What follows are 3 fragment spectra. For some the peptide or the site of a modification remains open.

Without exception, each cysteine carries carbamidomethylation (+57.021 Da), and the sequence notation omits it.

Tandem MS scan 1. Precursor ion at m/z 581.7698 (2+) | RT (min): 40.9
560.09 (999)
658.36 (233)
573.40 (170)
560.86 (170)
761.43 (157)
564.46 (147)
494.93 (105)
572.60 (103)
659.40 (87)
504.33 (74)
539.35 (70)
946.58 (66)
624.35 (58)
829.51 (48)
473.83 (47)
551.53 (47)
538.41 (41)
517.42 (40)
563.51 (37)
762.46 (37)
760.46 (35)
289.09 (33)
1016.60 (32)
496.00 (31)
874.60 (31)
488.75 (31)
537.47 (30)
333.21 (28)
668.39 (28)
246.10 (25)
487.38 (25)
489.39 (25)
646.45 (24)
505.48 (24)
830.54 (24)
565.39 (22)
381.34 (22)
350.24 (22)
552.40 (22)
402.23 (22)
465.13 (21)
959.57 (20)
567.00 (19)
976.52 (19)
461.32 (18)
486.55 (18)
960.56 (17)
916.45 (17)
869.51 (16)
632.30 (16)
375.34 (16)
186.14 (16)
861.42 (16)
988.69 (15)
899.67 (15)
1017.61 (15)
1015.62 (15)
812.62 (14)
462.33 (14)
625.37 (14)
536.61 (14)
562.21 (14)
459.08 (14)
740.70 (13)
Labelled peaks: 289.09 -> b2; 381.34 -> y6²⁺; 402.23 -> b3; 494.93 -> y8²⁺; 539.35 -> b4; 572.60 -> parent-H2O²⁺; 624.35 -> y5; 625.37 -> y5 M+1; 668.39 -> b5; 761.43 -> y6; 762.46 -> y6 M+1; 874.60 -> y7; 1016.60 -> b8; 1017.61 -> b8 M+1
Leading candidate: [+43.0058]-MNIHEYQGK
Certainty: 75%

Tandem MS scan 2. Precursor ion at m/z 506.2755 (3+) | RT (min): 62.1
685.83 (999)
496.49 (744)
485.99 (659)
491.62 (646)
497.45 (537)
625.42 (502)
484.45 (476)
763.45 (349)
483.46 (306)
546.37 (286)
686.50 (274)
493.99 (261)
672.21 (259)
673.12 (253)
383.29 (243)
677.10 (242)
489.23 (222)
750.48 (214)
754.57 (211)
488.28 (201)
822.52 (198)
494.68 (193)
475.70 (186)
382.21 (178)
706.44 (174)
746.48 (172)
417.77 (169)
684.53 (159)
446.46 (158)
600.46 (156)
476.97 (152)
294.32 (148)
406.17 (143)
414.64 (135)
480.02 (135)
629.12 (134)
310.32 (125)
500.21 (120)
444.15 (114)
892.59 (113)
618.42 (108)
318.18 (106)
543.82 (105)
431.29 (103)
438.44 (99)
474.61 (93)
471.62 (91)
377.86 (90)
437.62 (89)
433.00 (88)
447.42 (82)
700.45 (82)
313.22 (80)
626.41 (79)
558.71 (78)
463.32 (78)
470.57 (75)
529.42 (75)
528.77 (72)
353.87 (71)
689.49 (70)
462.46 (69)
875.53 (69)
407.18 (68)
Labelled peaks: 313.22 -> b5²⁺; 318.18 -> y2; 353.87 -> y5²⁺; 377.86 -> b6²⁺; 382.21 -> y6²⁺; 383.29 -> b3; 431.29 -> y3; 496.49 -> b4; 529.42 -> y4-NH3; 543.82 -> b9²⁺; 546.37 -> y4; 600.46 -> b10²⁺; 625.42 -> b5; 626.41 -> b5 M+1; 677.10 -> b11-H2O²⁺; 685.83 -> b11²⁺; 689.49 -> y5-NH3; 706.44 -> y5; 754.57 -> b6; 763.45 -> y6; 875.53 -> y7-NH3
Leading candidate: RLLIEEGCDIK[+43.0058]K
Certainty: 90%
Error: -2.1 ppm | Matched intensity: 38% | Bond coverage: 9 of 11

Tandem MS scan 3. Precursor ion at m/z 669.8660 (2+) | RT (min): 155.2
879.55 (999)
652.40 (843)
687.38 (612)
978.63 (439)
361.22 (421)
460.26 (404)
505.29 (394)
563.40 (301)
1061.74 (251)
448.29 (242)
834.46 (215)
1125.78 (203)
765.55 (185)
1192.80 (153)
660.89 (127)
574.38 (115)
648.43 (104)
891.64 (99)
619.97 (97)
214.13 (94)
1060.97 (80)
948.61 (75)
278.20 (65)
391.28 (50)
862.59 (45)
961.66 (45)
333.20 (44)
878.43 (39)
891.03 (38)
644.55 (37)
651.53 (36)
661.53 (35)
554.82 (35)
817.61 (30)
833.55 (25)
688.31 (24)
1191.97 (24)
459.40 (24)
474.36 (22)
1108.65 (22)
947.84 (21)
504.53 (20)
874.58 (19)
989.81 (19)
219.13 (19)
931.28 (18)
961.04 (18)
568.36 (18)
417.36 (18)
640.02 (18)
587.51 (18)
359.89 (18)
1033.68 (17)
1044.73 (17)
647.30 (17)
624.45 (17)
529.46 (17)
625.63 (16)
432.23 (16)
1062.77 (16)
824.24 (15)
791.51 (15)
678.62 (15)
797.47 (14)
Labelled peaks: 214.13 -> b2; 278.20 -> y2; 333.20 -> a3; 361.22 -> b3; 391.28 -> y3; 448.29 -> y4; 460.26 -> b4; 505.29 -> y5; 563.40 -> y10²⁺; 574.38 -> b5; 619.97 -> y11²⁺; 652.40 -> y6; 660.89 -> parent-H2O²⁺; 687.38 -> b6; 688.31 -> b6 M+1; 765.55 -> y7; 817.61 -> b7-NH3; 834.46 -> b7; 862.59 -> y8-NH3; 879.55 -> y8; 891.64 -> b8; 948.61 -> b9; 961.66 -> y9-NH3; 978.63 -> y9; 1061.74 -> b10; 1062.77 -> b10 M+1; 1108.65 -> y10-NH3; 1125.78 -> y10; 1192.80 -> b11
Leading candidate: [+43.0058]-GIFVNIFGGIMK
Certainty: 90%
Error: +0.6 ppm | Matched intensity: 88% | Bond coverage: 11 of 11

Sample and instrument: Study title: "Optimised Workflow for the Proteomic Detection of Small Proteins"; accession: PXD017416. This sample is of Bacillus subtilis subsp. subtilis str. 168 origin. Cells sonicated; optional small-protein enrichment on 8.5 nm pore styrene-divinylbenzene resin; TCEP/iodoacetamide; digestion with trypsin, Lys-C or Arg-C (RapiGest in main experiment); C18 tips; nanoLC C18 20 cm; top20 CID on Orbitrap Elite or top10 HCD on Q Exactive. The sample: strain: 168 trp+; material: cells; extract: Lys-C digest; method: LTQ Orbitrap Elite, CID. For digestion, trypsin was used. Which fragmentation method? CID. Fragments were measured at unit resolution, so match them within 0.5 m/z.